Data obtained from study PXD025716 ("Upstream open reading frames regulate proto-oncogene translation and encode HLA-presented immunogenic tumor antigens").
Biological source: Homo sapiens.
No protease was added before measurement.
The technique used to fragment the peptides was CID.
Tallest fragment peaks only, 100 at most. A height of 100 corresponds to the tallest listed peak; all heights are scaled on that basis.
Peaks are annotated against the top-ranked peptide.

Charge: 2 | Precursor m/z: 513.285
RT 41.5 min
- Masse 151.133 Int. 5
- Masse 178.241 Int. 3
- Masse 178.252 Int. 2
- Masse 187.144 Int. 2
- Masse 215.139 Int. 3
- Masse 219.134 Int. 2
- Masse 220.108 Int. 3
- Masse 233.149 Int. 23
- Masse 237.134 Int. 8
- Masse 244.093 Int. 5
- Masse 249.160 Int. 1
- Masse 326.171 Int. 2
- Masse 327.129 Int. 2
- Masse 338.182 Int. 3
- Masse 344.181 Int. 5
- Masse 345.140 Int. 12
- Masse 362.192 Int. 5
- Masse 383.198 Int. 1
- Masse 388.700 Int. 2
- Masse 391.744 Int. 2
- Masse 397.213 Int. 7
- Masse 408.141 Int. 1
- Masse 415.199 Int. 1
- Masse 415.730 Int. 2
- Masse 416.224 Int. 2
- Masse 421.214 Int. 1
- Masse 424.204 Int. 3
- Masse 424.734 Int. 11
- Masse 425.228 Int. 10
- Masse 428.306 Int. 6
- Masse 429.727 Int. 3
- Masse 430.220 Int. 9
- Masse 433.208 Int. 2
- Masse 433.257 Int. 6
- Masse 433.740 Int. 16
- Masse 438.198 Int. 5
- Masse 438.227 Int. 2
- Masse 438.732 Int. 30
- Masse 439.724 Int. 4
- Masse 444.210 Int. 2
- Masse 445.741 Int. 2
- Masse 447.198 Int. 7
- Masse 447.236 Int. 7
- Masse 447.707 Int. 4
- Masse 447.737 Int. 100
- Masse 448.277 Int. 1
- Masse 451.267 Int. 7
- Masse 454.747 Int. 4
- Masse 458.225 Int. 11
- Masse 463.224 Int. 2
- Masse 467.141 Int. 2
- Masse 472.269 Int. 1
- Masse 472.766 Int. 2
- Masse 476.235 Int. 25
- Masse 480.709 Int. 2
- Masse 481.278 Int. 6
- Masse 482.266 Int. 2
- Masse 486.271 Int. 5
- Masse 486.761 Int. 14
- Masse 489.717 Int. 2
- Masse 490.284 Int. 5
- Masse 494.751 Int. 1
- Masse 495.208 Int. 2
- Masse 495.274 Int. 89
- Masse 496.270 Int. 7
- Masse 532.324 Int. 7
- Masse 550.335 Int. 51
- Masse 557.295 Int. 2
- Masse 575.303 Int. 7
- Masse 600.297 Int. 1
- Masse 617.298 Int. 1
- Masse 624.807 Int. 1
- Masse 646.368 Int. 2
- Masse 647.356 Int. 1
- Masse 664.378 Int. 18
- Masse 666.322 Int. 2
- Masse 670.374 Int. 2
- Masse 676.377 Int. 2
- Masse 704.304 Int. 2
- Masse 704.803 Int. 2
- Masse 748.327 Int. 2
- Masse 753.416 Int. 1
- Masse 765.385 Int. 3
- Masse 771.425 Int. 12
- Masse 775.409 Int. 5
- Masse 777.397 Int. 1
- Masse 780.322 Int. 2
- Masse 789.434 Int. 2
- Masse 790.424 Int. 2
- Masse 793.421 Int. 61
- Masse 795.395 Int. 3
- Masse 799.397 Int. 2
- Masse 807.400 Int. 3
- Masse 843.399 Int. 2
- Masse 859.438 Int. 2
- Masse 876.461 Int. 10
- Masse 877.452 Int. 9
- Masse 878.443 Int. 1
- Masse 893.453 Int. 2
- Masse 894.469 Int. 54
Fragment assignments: y2 +TL at 233.15; y3 +E at 362.19; y4 +N at 476.24; y5 +V at 575.30; y7 +TI at 789.43; b2 +VH at 237.13; b3 +T at 338.18; b4 +I at 451.27; b5 +V at 550.34; b6 +N at 664.38; b7 +E at 793.42; b7(2+) at 397.21; b8 +T at 894.47; b8(2+) at 447.74; y2-H2O at 215.14; y3-H2O at 344.18; y4-H2O at 458.23; y5-H2O at 557.30; y6-H2O at 670.37; y7-H2O at 771.43; y8-H2O(2+) at 454.75; b4-H2O at 433.26; b5-H2O at 532.32; b6-H2O at 646.37; b6-NH3 at 647.36; b7-H2O at 775.41; b7-NH3(2+) at 388.70; b8-H2O at 876.46; b8-H2O(2+) at 438.73; internal NE at 244.09; internal NET-H2O at 327.13; internal NET at 345.14; internal VNET at 444.21
Assignment: VHTIVNETL (99%)
Formula: C45H76N12O15
Calculated monoisotopic mass: 1024.5553 Da
Intensity explained: 61%
Bonds covered: 7 of 8
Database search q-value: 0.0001
Source protein: A-kinase anchor protein 11 (AKAP11, Q9UKA4)
Residues: 880-888
Organism: Homo sapiens
Observed mass: 1024.555 Da